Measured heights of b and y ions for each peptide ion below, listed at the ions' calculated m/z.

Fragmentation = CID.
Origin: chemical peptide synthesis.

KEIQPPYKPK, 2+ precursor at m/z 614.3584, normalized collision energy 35
729.429 <100> y6
984.551 <51> b8
596.340 <46> b5
550.311 <36> y9(2+)
1099.615 <23> y9
970.572 <21> y8
244.166 <20> y2
632.377 <16> y5
541.306 <15> b9(2+)
857.488 <13> y7
371.229 <11> b3
499.287 <11> b4
856.456 <11> b7
258.145 <8> b2
372.261 <5> y3
429.248 <5> y7(2+)
492.779 <5> b8(2+)
1081.604 <5> b9
365.218 <3> y6(2+)
485.790 <2> y8(2+)
535.324 <2> y4
693.393 <2> b6

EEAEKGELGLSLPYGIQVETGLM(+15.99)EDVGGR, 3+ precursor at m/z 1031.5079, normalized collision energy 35
918.943 <100> y17(2+)
1256.637 <53> b12
949.441 <39> y9
1019.002 <34> y19(2+)
1179.531 <31> y11
975.485 <22> y18(2+)
907.962 <19> b17(2+)
1050.488 <19> y10
779.335 <18> y7
1278.599 <18> y12
1056.521 <17> b10
886.415 <13> b8
787.391 <12> b15(2+)
892.419 <12> y8
957.496 <12> b18(2+)
1406.658 <12> y13
1160.596 <11> y22(2+)
773.331 <10> b7
788.885 <10> y15(2+)
943.437 <10> b9
632.300 <9> y6
1022.018 <9> b19(2+)
1104.054 <8> y21(2+)
1353.147 <8> b25(2+)
843.933 <7> b16(2+)
1072.542 <7> b20(2+)
1143.553 <7> b11
1253.628 <7> y24(2+)
1295.633 <7> b24(2+)
1686.859 <7> b16
1101.052 <6> b21(2+)
1157.594 <6> b22(2+)
1231.112 <6> b23(2+)
1353.690 <6> b13
1459.702 <6> b28(2+)
1516.753 <6> b14
1576.764 <6> y15
388.230 <5> y4
503.257 <5> y5
760.375 <5> y14(2+)
870.417 <5> y16(2+)
1317.676 <5> y25(2+)
628.822 <4> b12(2+)
644.289 <4> b6
677.348 <4> b13(2+)
1402.681 <4> b26(2+)
1836.880 <4> y17
703.833 <3> y13(2+)
758.880 <3> b14(2+)
1431.192 <3> b27(2+)
390.171 <2> y7(2+)
459.172 <2> b4
525.748 <2> y10(2+)
528.764 <2> b10(2+)
572.280 <2> b11(2+)
587.267 <2> b5
590.269 <2> y11(2+)
639.803 <2> y12(2+)
1417.716 <2> y27(2+)
1482.237 <2> y28(2+)
1519.742 <2> y14
446.713 <1> y8(2+)
1382.197 <1> y26(2+)
1573.774 <1> b15

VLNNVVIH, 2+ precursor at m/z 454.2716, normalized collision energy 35
695.383 <100> y6
368.229 <29> y3
213.160 <26> b2
404.737 <14> y7(2+)
540.314 <12> b5
581.341 <10> y5
467.298 <8> y4
269.161 <6> y2
348.195 <6> y6(2+)
327.203 <5> b3
441.246 <5> b4
808.468 <5> y7
156.077 <4> y1
639.382 <3> b6
752.466 <2> b7

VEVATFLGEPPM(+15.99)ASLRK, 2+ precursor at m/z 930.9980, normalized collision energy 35
915.508 <100> y8
1101.572 <43> y10
1214.656 <20> y11
816.943 <13> y15(2+)
1361.725 <9> y12
946.488 <8> b9
1044.551 <8> y9
767.408 <7> y14(2+)
817.445 <7> b8
760.424 <5> b7
818.455 <5> y7
857.945 <5> b16(2+)
647.340 <4> b6
731.890 <4> y13(2+)
1462.772 <4> y13
458.258 <3> y8(2+)
503.330 <3> y4
574.367 <3> y5
681.366 <3> y12(2+)
328.187 <2> b3
399.224 <2> b4
500.271 <2> b5
881.464 <2> y16(2+)
1533.809 <2> y14
416.298 <1> y3

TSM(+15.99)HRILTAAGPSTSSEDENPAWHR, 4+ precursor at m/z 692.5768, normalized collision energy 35
835.364 <100> y15(2+)
806.853 <90> y14(2+)
870.882 <61> y16(2+)
549.790 <54> b10(2+)
666.347 <54> y5
578.301 <46> b11(2+)
956.925 <44> y18(2+)
620.771 <33> y10(2+)
906.401 <33> y17(2+)
538.238 <31> y14(3+)
664.287 <31> y11(2+)
811.395 <30> y22(3+)
514.271 <29> b9(2+)
807.899 <26> b16(2+)
929.934 <25> b18(2+)
629.282 <24> b5
860.407 <21> y23(3+)
872.420 <20> b17(2+)
670.343 <18> b13(2+)
994.455 <18> b19(2+)
428.229 <17> b7(2+)
765.709 <17> y21(3+)
478.753 <16> b8(2+)
569.294 <16> y4
638.286 <16> y18(3+)
780.390 <14> y6
498.257 <13> y3
758.327 <13> y13(2+)
1051.476 <13> b20(2+)
855.451 <12> b7
312.178 <11> y2
390.699 <11> y6(2+)
909.433 <10> y7
626.827 <9> b12(2+)
663.306 <9> b19(3+)
701.320 <9> b20(3+)
1098.572 <9> b10
333.677 <8> y5(2+)
414.183 <8> y10(3+)
557.245 <8> y15(3+)
604.603 <8> y17(3+)
742.366 <8> b6
577.255 <7> y9(2+)
714.811 <7> y12(2+)
720.867 <7> b14(2+)
889.417 <7> y24(3+)
1013.467 <7> y19(2+)
1155.594 <7> b11
371.687 <6> b6(2+)
447.231 <6> b13(3+)
455.220 <6> y7(2+)
473.181 <6> b4
505.887 <6> y13(3+)
512.733 <6> y8(2+)
764.383 <6> b15(2+)
819.376 <6> b23(3+)
1024.459 <6> y8
315.145 <5> b5(2+)
580.924 <5> y16(3+)
713.675 <5> y20(3+)
733.671 <5> b21(3+)
757.350 <5> b22(3+)
865.063 <5> b24(3+)
1135.521 <5> b22(2+)
385.869 <4> b11(3+)
509.924 <4> b15(3+)
620.292 <4> b18(3+)
1027.535 <4> b9
260.802 <3> y6(3+)
285.151 <3> y4(2+)
385.172 <3> y9(3+)
418.220 <3> b12(3+)
1100.003 <3> b21(2+)
1153.502 <3> y9
249.632 <2> y3(2+)
303.816 <2> y7(3+)
336.122 <2> b3
342.158 <2> y8(3+)
343.183 <2> b9(3+)
443.194 <2> y11(3+)
476.876 <2> y12(3+)
480.914 <2> b14(3+)
1070.009 <2> y20(2+)
1240.534 <2> y10
285.822 <1> b7(3+)
1148.059 <1> y21(2+)
1228.561 <1> b23(2+)
1327.566 <1> y11

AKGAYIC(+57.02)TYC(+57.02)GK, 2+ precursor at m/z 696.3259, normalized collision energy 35
1192.513 <100> y10
788.307 <62> y6
901.391 <51> y7
1064.454 <46> y8
568.249 <40> y9(2+)
660.807 <29> y11(2+)
604.345 <24> b6
628.276 <16> y5
1135.491 <12> y9
491.261 <11> b5
364.165 <10> y3
527.228 <9> y4
1028.487 <9> b9
1188.518 <9> b10
764.376 <8> b7
328.198 <7> b4
865.424 <5> b8
200.139 <4> b2
257.161 <4> b3
1245.539 <4> b11
204.134 <2> y2
451.199 <2> y7(2+)

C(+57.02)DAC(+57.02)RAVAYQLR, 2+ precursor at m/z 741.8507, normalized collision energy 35
604.322 <100> y10(2+)
820.468 <11> y7
650.362 <8> y5
904.376 <6> b8
1308.582 <6> b11
1067.440 <5> b9
579.325 <4> y4
833.339 <4> b7
1195.498 <4> b10
663.234 <3> b5
749.430 <3> y6
347.102 <2> b3
416.262 <2> y3
734.271 <2> b6
488.788 <1> y8(2+)
568.803 <1> y9(2+)
598.253 <1> b10(2+)

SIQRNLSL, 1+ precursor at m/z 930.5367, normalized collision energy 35
799.442 <100> b7
485.283 <90> b4
712.410 <74> b6
599.326 <64> b5
730.421 <40> y6
602.362 <33> y5
329.182 <16> b3
843.505 <10> y7
446.261 <2> y4

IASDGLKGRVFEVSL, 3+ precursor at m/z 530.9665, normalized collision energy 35
730.399 <100> b14(2+)
686.883 <69> b13(2+)
703.886 <52> y13(2+)
739.404 <34> y14(2+)
219.134 <17> y2
637.349 <12> b12(2+)
185.128 <6> b2
602.856 <4> y11(2+)
572.827 <3> b11(2+)
660.370 <3> y12(2+)
387.187 <2> b4
318.202 <1> y3
499.293 <1> b10(2+)